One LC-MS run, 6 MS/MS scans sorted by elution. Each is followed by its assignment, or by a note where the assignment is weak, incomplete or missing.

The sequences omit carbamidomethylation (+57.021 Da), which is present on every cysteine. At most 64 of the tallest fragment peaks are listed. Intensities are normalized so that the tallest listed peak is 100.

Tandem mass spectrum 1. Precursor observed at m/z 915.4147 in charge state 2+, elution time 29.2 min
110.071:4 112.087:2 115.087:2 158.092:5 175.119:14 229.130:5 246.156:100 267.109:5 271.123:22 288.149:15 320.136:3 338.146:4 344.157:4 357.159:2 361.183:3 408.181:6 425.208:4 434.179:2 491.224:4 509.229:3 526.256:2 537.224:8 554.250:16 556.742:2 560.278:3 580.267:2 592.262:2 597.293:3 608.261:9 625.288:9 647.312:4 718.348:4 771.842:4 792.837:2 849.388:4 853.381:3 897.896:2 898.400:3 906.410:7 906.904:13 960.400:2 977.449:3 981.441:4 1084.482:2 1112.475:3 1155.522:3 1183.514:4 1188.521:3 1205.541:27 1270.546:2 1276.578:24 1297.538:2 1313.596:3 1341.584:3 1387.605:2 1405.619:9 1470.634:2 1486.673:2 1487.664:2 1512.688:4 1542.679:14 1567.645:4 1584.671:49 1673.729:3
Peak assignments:
m/z 175.119: y1
m/z 246.156: y2
m/z 361.183: y3
m/z 560.278: y5
m/z 647.312: y6
m/z 718.348: y7
m/z 849.388: y8
m/z 977.449: y9
m/z 1205.541: y11
m/z 1276.578: y12
m/z 1405.619: y13
m/z 1542.679: y14
m/z 771.842: y14(2+)
m/z 288.149: b2
m/z 425.208: b3
m/z 554.250: b4
m/z 625.288: b5
m/z 853.381: b7
m/z 981.441: b8
m/z 491.224: b8(2+)
m/z 1112.475: b9
m/z 556.742: b9(2+)
m/z 1183.514: b10
m/z 592.262: b10(2+)
m/z 1270.546: b11
m/z 1341.584: b12
m/z 1584.671: b14
m/z 792.837: b14(2+)
m/z 158.092: y1-17
m/z 229.130: y2-17
m/z 344.157: y3-17
m/z 1188.521: y11-17
m/z 1387.605: y13-18
m/z 271.123: b2-17
m/z 408.181: b3-17
m/z 537.224: b4-17
m/z 608.261: b5-17
m/z 1567.645: b14-17
m/z 526.256: a4
m/z 597.293: a5
m/z 1084.482: a9
m/z 1155.522: a10
m/z 1313.596: a12
m/z 906.410: prec-18(2+)
m/z 906.904: prec-17(2+)
m/z 267.109: internal-HE
m/z 320.136: internal-HEA-18
m/z 338.146: internal-HEA
m/z 357.159: internal-PMQ
m/z 110.071: immonium H
m/z 112.087: immonium R-17
Sequence: MRHEAPMQMASAQDAR (confidence 0.99)
Elemental formula: C72H120N26O24S3

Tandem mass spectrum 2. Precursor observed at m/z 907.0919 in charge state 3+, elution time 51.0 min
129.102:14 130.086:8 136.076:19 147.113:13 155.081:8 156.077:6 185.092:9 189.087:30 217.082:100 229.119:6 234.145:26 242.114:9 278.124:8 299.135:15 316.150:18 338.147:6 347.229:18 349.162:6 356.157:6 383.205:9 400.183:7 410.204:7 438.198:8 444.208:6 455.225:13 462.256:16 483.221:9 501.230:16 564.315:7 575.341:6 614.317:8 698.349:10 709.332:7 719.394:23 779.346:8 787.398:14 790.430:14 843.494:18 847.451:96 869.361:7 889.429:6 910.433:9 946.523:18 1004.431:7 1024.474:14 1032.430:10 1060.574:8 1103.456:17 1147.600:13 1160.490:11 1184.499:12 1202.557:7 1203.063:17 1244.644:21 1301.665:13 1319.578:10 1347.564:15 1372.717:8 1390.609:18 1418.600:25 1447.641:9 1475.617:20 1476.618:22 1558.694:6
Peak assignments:
m/z 147.113: y1
m/z 234.145: y2
m/z 347.229: y3
m/z 462.256: y4
m/z 575.341: y5
m/z 719.394: y7
m/z 790.430: y8
m/z 847.451: y9
m/z 946.523: y10
m/z 1060.574: y11
m/z 1147.600: y12
m/z 1244.644: y13
m/z 1301.665: y14
m/z 1372.717: y15
m/z 1202.557: y23(2+)
m/z 217.082: b2
m/z 316.150: b3
m/z 698.349: b6
m/z 910.433: b8
m/z 1024.474: b9
m/z 1184.499: b10
m/z 1347.564: b11
m/z 1418.600: b12
m/z 1475.617: b13
m/z 129.102: y1-18
m/z 130.086: y1-17
m/z 614.317: y13-17(2+)
m/z 189.087: a2
m/z 1390.609: a12
m/z 155.081: internal-GP
m/z 185.092: internal-PS
m/z 229.119: internal-EV
m/z 242.114: internal-GPS
m/z 299.135: internal-PSN
m/z 356.157: internal-GPSN
m/z 383.205: internal-PER
m/z 455.225: internal-PSNVG
m/z 136.076: immonium Y
m/z 1203.063: y23(2+) iso1
m/z 1476.618: b13 iso1
Sequence: SEVPERPN[Deamidated]NCYAGPSNVGAGSLDISK (confidence 0.60); else SEVPERPNN[Deamidated]CYAGPSNVGAGSLDISK (confidence 0.35)

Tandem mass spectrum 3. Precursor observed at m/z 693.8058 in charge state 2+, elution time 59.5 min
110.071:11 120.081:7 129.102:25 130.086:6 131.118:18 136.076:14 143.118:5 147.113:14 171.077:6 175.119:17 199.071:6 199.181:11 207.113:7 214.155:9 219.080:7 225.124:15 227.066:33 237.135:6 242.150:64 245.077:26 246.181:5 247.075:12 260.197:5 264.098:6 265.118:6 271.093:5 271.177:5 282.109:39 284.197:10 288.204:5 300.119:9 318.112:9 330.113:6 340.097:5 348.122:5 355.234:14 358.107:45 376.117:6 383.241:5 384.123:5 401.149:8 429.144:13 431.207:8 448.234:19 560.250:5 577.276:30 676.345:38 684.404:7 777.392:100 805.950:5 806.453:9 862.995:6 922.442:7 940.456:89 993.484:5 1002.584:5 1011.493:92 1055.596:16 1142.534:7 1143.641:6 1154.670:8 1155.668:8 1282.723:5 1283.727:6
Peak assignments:
m/z 175.119: y1
m/z 288.204: y2
m/z 448.234: y3
m/z 577.276: y4
m/z 676.345: y5
m/z 777.392: y6
m/z 940.456: y7
m/z 1011.493: y8
m/z 1142.534: y9
m/z 245.077: b2
m/z 376.117: b3
m/z 271.177: y2-17
m/z 431.207: y3-17
m/z 560.250: y4-17
m/z 922.442: y7-18
m/z 993.484: y8-18
m/z 227.066: b2-18
m/z 358.107: b3-18
m/z 429.144: b4-18
m/z 348.122: a3
m/z 219.080: internal-N[Deamidated]M-28
m/z 247.075: internal-N[Deamidated]M
m/z 265.118: internal-YT
m/z 318.112: internal-N[Deamidated]MA
m/z 136.076: immonium Y
Sequence: EN[Deamidated]MAYTVECLR (confidence 0.99)
Elemental formula: C57H91N15O21S2

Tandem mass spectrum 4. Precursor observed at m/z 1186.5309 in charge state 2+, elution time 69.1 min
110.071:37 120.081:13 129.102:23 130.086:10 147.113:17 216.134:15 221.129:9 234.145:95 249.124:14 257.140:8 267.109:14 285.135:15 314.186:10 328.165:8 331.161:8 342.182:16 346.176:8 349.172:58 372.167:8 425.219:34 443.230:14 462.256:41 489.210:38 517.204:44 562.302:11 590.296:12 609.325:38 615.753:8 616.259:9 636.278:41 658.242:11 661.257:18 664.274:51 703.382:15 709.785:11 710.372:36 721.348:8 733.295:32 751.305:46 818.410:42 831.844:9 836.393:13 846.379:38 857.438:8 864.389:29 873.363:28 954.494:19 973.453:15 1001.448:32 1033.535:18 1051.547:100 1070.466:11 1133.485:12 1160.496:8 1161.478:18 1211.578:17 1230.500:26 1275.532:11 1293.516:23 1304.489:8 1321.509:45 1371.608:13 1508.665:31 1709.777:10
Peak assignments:
m/z 147.113: y1
m/z 234.145: y2
m/z 349.172: y3
m/z 462.256: y4
m/z 609.325: y5
m/z 710.372: y6
m/z 857.438: y7
m/z 954.494: y8
m/z 1051.547: y9
m/z 1211.578: y10
m/z 1371.608: y11
m/z 1508.665: y12
m/z 517.204: b4
m/z 664.274: b5
m/z 751.305: b6
m/z 864.389: b7
m/z 1001.448: b8
m/z 1161.478: b9
m/z 1321.509: b10
m/z 661.257: b10(2+)
m/z 709.785: b11(2+)
m/z 831.844: b13(2+)
m/z 129.102: y1-18
m/z 130.086: y1-17
m/z 216.134: y2-18
m/z 331.161: y3-18
m/z 1033.535: y9-18
m/z 733.295: b6-18
m/z 846.379: b7-18
m/z 873.363: b14-18(2+)
m/z 489.210: a4
m/z 636.278: a5
m/z 836.393: a7
m/z 973.453: a8
m/z 1133.485: a9
m/z 1293.516: a10
m/z 221.129: internal-FT-28
m/z 249.124: internal-FT
m/z 257.140: internal-HF-28
m/z 267.109: internal-EH
m/z 285.135: internal-HF
m/z 328.165: internal-PFT-18
m/z 342.182: internal-PPF
m/z 346.176: internal-PFT
m/z 372.167: internal-HFS
m/z 443.230: internal-PPFT
m/z 590.296: internal-PPFTF
m/z 703.382: internal-PPFTFL
m/z 110.071: immonium H
m/z 120.081: immonium F
Sequence: YSEHFSIHCCPPFTFLN[Deamidated]SK (confidence 0.99)
Elemental formula: C108H150N26O31S2

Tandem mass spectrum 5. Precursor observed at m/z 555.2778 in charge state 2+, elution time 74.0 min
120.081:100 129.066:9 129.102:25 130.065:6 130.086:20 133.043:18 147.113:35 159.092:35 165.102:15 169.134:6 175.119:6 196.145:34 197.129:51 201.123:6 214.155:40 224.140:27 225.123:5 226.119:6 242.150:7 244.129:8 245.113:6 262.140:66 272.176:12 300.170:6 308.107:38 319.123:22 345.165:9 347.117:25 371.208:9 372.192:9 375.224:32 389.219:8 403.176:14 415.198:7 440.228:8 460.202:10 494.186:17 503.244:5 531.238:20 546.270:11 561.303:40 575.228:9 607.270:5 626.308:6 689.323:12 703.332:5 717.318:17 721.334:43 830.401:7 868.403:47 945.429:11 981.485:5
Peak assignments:
m/z 147.113: y1
m/z 262.140: y2
m/z 375.224: y3
m/z 561.303: y4
m/z 721.334: y5
m/z 868.403: y6
m/z 981.485: y7
m/z 242.150: b2
m/z 389.219: b3
m/z 129.102: y1-18
m/z 130.086: y1-17
m/z 244.129: y2-18
m/z 245.113: y2-17
m/z 224.140: b2-18
m/z 225.123: b2-17
m/z 371.208: b3-18
m/z 372.192: b3-17
m/z 531.238: b4-18
m/z 717.318: b5-18
m/z 830.401: b6-18
m/z 945.429: b7-18
m/z 214.155: a2
m/z 546.270: prec-18(2+)
m/z 272.176: internal-WI-28
m/z 300.170: internal-WI
m/z 308.107: internal-FC
m/z 319.123: internal-CW-28
m/z 347.117: internal-CW
m/z 415.198: internal-WID
m/z 460.202: internal-CWI
m/z 494.186: internal-FCW
m/z 575.228: internal-CWID
m/z 607.270: internal-LFCW
m/z 120.081: immonium F
m/z 133.043: immonium C(cam)
m/z 159.092: immonium W
Sequence: QLFCWIDK (confidence 0.70); else QLFCWLDK (confidence 0.30)

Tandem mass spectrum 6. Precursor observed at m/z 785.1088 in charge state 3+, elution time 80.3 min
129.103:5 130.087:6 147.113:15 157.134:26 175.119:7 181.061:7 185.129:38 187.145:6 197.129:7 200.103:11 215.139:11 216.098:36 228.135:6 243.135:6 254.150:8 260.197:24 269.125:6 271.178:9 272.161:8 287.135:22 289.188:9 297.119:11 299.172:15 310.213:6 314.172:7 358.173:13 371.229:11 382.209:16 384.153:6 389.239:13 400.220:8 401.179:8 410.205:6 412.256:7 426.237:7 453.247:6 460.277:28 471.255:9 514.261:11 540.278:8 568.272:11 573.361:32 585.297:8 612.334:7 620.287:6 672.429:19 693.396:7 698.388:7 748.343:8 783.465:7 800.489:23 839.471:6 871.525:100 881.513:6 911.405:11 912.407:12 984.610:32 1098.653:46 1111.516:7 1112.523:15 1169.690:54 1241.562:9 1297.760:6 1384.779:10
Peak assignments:
m/z 147.113: y1
m/z 260.197: y2
m/z 389.239: y3
m/z 460.277: y4
m/z 573.361: y5
m/z 672.429: y6
m/z 800.489: y7
m/z 871.525: y8
m/z 984.610: y9
m/z 1098.653: y10
m/z 1169.690: y11
m/z 1297.760: y12
m/z 1384.779: y13
m/z 130.087: y1-17
m/z 371.229: y3-18
m/z 783.465: y7-17
m/z 129.103: a1
m/z 157.134: internal-LA-28
m/z 185.129: internal-LA
m/z 200.103: internal-QA
m/z 215.139: internal-EL-28
m/z 216.098: internal-SQ
m/z 228.135: internal-NI
m/z 243.135: internal-EL
m/z 254.150: internal-LAS-18
m/z 269.125: internal-ASQ-18
m/z 272.161: internal-LAS
m/z 287.135: internal-ASQ
m/z 299.172: internal-ANI
m/z 314.172: internal-LAE
m/z 358.173: internal-ASQA
m/z 400.220: internal-LASQ
m/z 401.179: internal-SQAN
m/z 412.256: internal-IAQV
Sequence: [Carbamyl]-LDIMIRLASQANIAQVLAELK (confidence 0.90)
Elemental formula: C103H181N29O31S

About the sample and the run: The sample was obtained from Homo sapiens. Sample details: clinical group: histologically normal; time: adult; material: frontal cortex; extract: basic reversed-phase peptide fractionation; method: basic reversed-phase fractionation, LTQ Orbitrap Elite; fraction: 24. The proteins were cleaved with trypsin. Note that fragmentation was by HCD.